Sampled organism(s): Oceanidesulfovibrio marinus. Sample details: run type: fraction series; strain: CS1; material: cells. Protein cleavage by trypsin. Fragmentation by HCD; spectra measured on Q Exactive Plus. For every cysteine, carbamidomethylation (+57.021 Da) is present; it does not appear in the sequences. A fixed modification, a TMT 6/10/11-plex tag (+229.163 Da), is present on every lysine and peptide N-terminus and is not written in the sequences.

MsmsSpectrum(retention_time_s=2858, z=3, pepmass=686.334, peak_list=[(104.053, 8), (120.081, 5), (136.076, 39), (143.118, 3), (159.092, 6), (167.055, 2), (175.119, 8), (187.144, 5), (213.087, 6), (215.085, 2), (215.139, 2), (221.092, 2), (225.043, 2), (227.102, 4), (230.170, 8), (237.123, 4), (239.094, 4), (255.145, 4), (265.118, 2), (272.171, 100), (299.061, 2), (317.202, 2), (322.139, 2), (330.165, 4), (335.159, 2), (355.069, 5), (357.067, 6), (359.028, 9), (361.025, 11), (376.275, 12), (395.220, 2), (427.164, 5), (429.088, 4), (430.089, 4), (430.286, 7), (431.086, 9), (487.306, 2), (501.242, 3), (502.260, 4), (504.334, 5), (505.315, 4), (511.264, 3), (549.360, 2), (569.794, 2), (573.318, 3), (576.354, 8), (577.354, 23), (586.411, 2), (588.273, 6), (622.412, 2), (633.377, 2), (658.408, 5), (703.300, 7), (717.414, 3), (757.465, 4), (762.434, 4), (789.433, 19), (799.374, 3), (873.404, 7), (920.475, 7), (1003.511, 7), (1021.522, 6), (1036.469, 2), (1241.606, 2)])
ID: SIFPDMTYGLDSGGDPR [0.99]
Mods: only the fixed ones; Monoisotopic mass: 2055.9774 Da; Measured neutral mass: 2055.980 Da; Order not fixed by the main ion series: P4-D5, G13-D15
Marked peaks: imm. M = 104.053 | imm. F = 120.081 | imm. Y = 136.076 | y1 = 175.119 | internal PD = 213.087 | internal YG = 221.092 | whole tag = 230.170 | internal TY-CO = 237.123 | y2-NH3 = 255.145 | internal TY = 265.118 | y2 = 272.171 | b1 = 317.202 | internal TYG = 322.139 | b2 = 430.286 | y5 = 501.242 | a3 = 549.360 | b3 = 577.354 | y6 = 588.273 | y7 = 703.300 | b5 = 789.433 | y9 = 873.404 | b6 = 920.475 | b7-H2O = 1003.511 | b7 = 1021.522 | y10 = 1036.469 | b9 = 1241.606